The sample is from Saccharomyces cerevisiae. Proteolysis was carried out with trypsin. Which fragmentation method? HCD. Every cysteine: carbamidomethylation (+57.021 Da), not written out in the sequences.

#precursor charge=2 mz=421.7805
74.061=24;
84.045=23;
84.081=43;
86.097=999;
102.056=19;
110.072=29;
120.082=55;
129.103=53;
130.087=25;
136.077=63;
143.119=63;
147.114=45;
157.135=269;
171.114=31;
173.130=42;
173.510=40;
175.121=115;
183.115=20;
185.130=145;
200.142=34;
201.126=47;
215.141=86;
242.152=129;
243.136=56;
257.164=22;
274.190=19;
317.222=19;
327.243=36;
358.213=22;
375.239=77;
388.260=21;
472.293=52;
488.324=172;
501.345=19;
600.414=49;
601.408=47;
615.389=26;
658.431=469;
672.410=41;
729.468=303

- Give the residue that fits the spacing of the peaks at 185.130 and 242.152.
  The match is glycine (G): gap 57.022, residue mass 57.021.

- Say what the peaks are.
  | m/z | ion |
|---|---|
| 175.121 | y1+ |
| 274.190 | y2+ |
| 375.239 | y3+ |
| 488.324 | y4+ |
| 601.408 | y5+ |
| 658.431 | y6+ |
| 729.468 | y7+ |
| 185.130 | b2+ |
| 242.152 | b3+ |
| 257.164 | y2-NH3+ |
| 358.213 | y3-NH3+ |
| 157.135 | a2+ |
| 143.119 | GL-CO internal |
| 171.114 | GL internal |
| 173.130 | TV-CO internal |
| 183.115 | TV-H2O internal |
| 201.126 | TV internal |
| 215.141 | LT internal |
| 74.061 | imm. T |
| 86.097 | imm. L/I |

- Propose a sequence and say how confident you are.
  LAGLLTVR
Conf.: firm

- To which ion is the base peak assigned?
  The ion imm. L/I gives the peak at m/z 86.097; it corresponds to the immonium ion of leucine or isoleucine.

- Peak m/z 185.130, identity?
  mz=185.130; ion=b2+; description=the first 2 residues (LA), charge 1+

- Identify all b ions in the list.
  b2 and b3.

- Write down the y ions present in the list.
  y1, y2, y3, y4, y5, y6 and y7.